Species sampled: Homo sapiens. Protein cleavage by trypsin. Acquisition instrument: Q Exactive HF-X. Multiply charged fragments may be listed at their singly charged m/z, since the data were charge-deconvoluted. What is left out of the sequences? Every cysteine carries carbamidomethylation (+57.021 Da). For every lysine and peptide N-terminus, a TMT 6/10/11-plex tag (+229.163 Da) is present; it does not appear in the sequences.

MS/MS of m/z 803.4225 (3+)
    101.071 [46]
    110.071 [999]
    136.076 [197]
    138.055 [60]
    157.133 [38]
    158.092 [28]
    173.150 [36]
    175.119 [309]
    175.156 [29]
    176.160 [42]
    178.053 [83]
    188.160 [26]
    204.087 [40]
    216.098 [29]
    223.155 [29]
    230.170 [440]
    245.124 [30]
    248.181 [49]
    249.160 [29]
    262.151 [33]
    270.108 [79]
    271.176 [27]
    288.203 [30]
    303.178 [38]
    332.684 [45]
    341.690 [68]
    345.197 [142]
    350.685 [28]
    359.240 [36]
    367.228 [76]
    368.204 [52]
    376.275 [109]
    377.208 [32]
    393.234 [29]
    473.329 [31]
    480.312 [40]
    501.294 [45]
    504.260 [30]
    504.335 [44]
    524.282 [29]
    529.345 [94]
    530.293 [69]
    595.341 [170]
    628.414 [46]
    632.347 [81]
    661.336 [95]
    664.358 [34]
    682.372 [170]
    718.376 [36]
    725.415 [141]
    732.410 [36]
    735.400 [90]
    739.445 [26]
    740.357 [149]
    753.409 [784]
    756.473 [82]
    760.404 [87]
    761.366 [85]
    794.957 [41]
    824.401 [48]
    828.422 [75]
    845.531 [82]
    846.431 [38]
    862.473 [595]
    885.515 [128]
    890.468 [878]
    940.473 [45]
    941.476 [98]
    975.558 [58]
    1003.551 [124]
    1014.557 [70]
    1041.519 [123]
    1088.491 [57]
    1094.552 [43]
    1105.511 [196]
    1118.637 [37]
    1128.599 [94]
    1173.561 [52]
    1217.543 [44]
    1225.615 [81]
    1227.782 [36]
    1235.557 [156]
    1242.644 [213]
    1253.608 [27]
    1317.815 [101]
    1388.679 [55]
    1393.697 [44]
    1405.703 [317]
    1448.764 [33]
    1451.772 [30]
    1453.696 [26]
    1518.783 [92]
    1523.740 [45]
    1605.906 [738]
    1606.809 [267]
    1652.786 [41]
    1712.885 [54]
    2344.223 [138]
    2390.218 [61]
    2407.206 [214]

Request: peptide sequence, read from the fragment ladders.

The neutral mass of the precursor (m/z 803.4225, 3+) is 2407.246 Da.

For the y series, read from the C-terminus and start from water plus a proton (19.018):
y1 175.119: +156.101 = R
y2 288.203: +113.084 = L/I
y3 359.240: +71.037 = A
y5 529.345: +170.105 = a gap (could be A + V, or G + L/I, in either order)
y6 628.414: +99.069 = V
y7 756.473: +128.059 = Q
y8 885.515: +129.042 = E
y9 1014.557: +129.042 = E
y10 1128.599: +114.042 = N
y11 1242.644: +114.045 = N
y12 1405.703: +163.059 = Y
y13 1518.783: +113.080 = L/I
Subtracting the last y ion from MH+: 889.47 = a gap of unknown composition

Stepping through the b ions from the N-terminus, beginning from a proton (1.007):
b1 367.228: +366.221 = H with the terminal +229.16
b2 480.312: +113.084 = L/I
b3 595.341: +115.029 = D
b4 682.372: +87.031 = S
b5 753.409: +71.037 = A
b6 890.468: +137.059 = H
b7 1003.551: +113.083 = L/I
b? 1523.740: +520.189 = a gap of unknown composition
b? 1652.786: +129.046 = E

Putting the steps together: HLDSAHLYNNEEQV<gap 170.105>ALR. This is not a full sequence. Read L as L or I.

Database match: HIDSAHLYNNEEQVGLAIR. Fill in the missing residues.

The gap of 170.105 is GL, calculated 170.106.
Its calculated mass is 2407.245 Da, and the precursor gives 2407.246.

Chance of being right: 99%
Labelled peaks:
imm(Q) 101.07
imm(H) 110.07
imm(Y) 136.08
y1-NH3 158.09
y1 175.12
cleaved tag 230.17
y2-NH3 271.18
y2 288.20
b4-H2O++ 332.68
b4++ 341.69
y3 359.24
b1 367.23
b5-H2O++ 368.20
b5++ 377.21
b2 480.31
y5 529.35
b3 595.34
y6 628.41
b4-H2O 664.36
b4 682.37
a5 725.42
b5-H2O 735.40
y7-NH3 739.45
b5 753.41
y7 756.47
y14++ 828.42
a6 862.47
y8 885.52
b6 890.47
a7 975.56
b7 1003.55
y9 1014.56
y10 1128.60
y11-NH3 1225.62
y11 1242.64
y12-NH3 1388.68
y12 1405.70
y13 1518.78
b11 1523.74
b12 1652.79